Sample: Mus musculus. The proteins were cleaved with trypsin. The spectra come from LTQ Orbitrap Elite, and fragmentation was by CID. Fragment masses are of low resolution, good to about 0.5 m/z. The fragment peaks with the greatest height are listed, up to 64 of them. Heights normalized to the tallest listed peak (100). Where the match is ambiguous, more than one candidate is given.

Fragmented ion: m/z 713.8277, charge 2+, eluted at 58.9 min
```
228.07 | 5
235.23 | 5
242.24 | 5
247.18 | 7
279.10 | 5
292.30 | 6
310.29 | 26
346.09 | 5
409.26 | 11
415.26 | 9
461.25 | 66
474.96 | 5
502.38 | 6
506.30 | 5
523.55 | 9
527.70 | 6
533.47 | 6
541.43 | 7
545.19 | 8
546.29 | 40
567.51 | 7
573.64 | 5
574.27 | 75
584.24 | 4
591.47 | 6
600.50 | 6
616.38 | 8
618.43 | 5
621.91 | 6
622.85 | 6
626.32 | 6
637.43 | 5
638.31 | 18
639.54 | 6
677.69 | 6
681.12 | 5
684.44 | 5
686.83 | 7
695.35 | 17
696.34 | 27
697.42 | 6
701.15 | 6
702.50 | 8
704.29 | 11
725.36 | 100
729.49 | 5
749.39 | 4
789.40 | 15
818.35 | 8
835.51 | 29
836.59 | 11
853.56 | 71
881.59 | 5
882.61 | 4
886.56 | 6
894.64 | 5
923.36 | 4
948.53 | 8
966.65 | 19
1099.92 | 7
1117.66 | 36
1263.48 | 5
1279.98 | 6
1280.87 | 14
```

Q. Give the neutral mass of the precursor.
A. 1425.641 Da, calculated as (m/z − 1.00728) × 2.

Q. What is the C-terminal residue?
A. Lysine (K).

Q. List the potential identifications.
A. [Gln->pyro-Glu]-QAYDLQSDNVYK (99%)

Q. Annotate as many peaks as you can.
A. 292.30 is y2-H2O, 310.29 is y2, 346.09 is b3, 409.26 is y3, 461.25 is b4, 506.30 is y4-NH3, 523.55 is y4, 541.43 is y9(2+), 546.29 is a5, 574.27 is b5, 638.31 is y5, 684.44 is b6-H2O, 702.50 is b6, 725.36 is y6, 789.40 is b7, 835.51 is y7-H2O, 836.59 is y7-H2O 13C, 853.56 is y7, 886.56 is b8-H2O, 948.53 is y8-H2O, 966.65 is y8, 1117.66 is b10, 1263.48 is b11-NH3, 1280.87 is b11

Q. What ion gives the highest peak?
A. The peak at m/z 725.36 is the ion y6, which here means the last 6 residues (SDNVYK), charge 1+.

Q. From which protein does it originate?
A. Nebulin (Neb, A0A571BF58), residues 2640 to 2651.

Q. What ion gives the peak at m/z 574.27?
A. m/z 574.27: b5, the first 5 residues (QAYDL), charge 1+.